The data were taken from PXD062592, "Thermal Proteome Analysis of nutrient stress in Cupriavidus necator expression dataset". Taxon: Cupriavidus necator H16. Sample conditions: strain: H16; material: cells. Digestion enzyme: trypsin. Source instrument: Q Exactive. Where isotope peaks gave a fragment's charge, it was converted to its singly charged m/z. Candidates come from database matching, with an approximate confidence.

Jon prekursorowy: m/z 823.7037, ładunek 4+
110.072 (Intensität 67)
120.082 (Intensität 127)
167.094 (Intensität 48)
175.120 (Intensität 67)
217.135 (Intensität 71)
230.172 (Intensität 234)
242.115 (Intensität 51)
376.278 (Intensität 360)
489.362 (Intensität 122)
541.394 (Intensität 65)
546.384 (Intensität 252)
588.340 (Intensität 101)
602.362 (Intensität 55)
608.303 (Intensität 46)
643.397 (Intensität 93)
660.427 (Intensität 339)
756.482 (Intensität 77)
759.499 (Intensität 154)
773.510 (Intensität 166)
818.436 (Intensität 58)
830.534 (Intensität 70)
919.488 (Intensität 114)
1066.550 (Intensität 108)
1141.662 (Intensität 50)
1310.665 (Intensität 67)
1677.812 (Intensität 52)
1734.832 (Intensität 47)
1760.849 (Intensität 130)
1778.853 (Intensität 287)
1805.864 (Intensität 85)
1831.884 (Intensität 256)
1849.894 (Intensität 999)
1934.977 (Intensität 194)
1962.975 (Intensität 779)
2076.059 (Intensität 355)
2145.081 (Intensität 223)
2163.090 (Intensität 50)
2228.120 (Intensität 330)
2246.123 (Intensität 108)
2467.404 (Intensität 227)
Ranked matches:
#1 [TMT6plex]-MNIPVFH[Carbamidomethyl]DDQHGTAIISTAALLNGLK[TMT6plex] [very low, 20%]
#2 [TMT6plex]-MNIPVFHDDQH[Carbamidomethyl]GTAIISTAALLNGLK[TMT6plex] [very low, 15%]
#3 none of these [medium, 65%]
Precursor neutral mass: 3290.786 Da
Fragment matches for the first candidate:
110.072	imm(H)
120.082	imm(F)
230.172	whole tag
376.278	y(1)
489.362	y(2)
546.384	y(3)
588.340	b(3)
643.397	y(4)-NH3
660.427	y(4)
756.482	y(5)-NH3
773.510	y(5)
1677.812	b(12)
1760.849	b(13)-H2O
1778.853	b(13)
1831.884	b(14)-H2O
1849.894	b(14)
1934.977	a(15)
1962.975	b(15)
2076.059	b(16)
2145.081	b(17)-H2O
2163.090	b(17)
2246.123	b(18)-H2O